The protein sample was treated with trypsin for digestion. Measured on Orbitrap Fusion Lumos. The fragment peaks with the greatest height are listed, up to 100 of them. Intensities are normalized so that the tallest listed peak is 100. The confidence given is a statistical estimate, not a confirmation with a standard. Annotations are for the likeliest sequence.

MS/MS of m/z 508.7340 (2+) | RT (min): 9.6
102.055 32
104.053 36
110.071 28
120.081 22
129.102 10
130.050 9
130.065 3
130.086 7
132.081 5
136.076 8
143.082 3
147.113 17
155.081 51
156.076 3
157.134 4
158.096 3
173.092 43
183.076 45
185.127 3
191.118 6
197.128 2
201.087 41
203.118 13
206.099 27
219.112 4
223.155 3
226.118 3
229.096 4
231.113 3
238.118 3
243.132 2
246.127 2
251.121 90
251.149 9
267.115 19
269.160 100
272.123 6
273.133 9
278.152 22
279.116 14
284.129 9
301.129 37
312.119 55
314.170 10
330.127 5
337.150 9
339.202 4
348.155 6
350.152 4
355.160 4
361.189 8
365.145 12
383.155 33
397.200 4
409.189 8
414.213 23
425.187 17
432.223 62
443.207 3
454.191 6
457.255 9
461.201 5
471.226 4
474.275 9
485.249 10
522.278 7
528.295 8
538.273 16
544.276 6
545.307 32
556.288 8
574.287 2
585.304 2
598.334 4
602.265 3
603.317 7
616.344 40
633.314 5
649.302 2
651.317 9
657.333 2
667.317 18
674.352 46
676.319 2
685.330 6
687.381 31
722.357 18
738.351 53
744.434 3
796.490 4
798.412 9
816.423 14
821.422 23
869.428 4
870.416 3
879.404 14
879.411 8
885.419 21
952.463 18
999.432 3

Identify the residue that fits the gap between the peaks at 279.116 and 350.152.
The separation is 71.036, consistent with alanine (A) at residue mass 71.037.

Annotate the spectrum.
147.113 y1 +K | 278.152 y2 +M | 425.187 y3 +M(ox) | 538.273 y4 +I | 667.317 y5 +E | 738.351 y6 +A | 885.419 y7 +F | 279.116 b2 +MF | 350.152 b3 +A | 129.102 y1-H2O | 130.086 y1-NH3 | 361.189 y3-CH4SO | 474.275 y4-CH4SO | 603.317 y5-CH4SO | 649.302 y5-H2O | 674.352 y6-CH4SO | 821.422 y7-CH4SO | 251.121 a2 | 314.170 internal-AEI | 348.155 internal-FAE | 102.055 Imm-E | 104.053 Imm-M | 120.081 Imm-F

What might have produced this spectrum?
MFAEIM(ox)MK
Estimated probability: 0.98
Not ruled out: none

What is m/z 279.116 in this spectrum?
For m/z 279.116, the assignment is b2: the first 2 residues (MF), charge 1+.